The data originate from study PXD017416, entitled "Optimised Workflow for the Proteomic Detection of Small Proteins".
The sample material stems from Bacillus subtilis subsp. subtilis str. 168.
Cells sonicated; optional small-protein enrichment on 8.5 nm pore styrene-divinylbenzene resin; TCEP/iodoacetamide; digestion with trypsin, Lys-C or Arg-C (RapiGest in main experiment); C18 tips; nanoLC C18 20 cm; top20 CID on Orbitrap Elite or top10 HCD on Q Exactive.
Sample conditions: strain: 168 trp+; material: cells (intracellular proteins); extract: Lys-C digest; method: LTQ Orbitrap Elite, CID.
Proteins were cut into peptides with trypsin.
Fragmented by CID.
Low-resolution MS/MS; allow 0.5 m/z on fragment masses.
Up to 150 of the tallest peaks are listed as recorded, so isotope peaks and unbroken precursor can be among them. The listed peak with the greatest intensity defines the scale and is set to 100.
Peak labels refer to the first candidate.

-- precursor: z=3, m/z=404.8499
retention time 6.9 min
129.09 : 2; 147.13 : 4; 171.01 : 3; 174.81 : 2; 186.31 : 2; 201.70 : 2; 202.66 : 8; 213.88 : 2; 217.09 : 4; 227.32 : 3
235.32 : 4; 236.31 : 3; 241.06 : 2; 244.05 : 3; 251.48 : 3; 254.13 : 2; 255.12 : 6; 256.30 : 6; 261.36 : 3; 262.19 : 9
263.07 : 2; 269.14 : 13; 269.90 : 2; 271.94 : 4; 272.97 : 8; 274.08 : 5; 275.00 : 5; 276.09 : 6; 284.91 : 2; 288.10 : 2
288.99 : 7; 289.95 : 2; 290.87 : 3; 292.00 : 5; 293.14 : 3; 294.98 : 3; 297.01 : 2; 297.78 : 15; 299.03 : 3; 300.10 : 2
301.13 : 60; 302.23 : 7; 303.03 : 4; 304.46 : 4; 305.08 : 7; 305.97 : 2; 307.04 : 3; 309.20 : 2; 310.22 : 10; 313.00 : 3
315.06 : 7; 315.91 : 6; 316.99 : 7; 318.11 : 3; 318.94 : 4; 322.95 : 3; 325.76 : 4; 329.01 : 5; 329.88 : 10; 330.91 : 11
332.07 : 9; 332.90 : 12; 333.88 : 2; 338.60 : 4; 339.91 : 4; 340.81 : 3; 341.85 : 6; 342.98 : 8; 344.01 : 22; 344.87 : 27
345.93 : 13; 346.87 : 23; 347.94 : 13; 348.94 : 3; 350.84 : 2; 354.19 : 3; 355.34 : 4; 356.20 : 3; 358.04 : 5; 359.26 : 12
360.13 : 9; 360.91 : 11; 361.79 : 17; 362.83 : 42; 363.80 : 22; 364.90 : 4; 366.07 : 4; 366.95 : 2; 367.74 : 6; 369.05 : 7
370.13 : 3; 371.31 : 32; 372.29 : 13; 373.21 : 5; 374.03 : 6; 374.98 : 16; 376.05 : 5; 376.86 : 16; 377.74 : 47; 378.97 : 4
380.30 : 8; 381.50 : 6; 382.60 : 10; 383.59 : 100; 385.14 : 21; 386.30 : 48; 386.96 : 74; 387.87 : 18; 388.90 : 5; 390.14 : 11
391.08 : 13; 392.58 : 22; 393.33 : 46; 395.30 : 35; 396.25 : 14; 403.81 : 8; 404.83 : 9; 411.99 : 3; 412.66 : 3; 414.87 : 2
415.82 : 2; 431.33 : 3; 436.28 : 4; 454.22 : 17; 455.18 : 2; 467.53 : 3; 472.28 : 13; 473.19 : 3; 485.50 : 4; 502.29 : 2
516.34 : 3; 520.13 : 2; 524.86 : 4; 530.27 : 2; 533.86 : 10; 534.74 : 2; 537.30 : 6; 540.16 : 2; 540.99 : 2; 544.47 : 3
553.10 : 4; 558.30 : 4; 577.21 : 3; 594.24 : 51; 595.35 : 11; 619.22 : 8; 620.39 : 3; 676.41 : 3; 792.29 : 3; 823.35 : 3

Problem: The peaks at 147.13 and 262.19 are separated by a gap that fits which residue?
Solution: The spacing of 115.06 matches aspartate (D), whose residue mass is 115.03.

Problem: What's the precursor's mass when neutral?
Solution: 1211.528 Da, the result of (m/z minus 1.00728) times 3.

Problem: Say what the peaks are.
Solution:
ion	m/z
y(1)	147.13
y(2)	262.19
y(4)(2+)	269.14
y(5)(2+)	297.78
b(5)-H2O(2+)	301.13
b(5)(2+)	310.22
b(6)-H2O(2+)	329.88
y(6)(2+)	371.31
b(3)	385.14
y(3)	390.14
b(4)-H2O	454.22
b(4)	472.28
b(4) isotope	473.19
b(9)(2+)	533.86
y(4)	537.30
y(5)	594.24
y(5) isotope	595.35
b(5)	619.22
b(5) isotope	620.39
b(7)	823.35

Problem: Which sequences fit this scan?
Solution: RVESM(+15.99)GM(+15.99)QDK
P(correct): 99%
Other possibilities: none in contention

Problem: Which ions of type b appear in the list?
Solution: b3, b4, b5, b7 and b9.

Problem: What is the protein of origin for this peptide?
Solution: Transcription termination/antitermination protein NusG (nusG, Q06795), residues 25 to 34.

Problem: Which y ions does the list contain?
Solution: y1, y2, y3, y4, y5 and y6.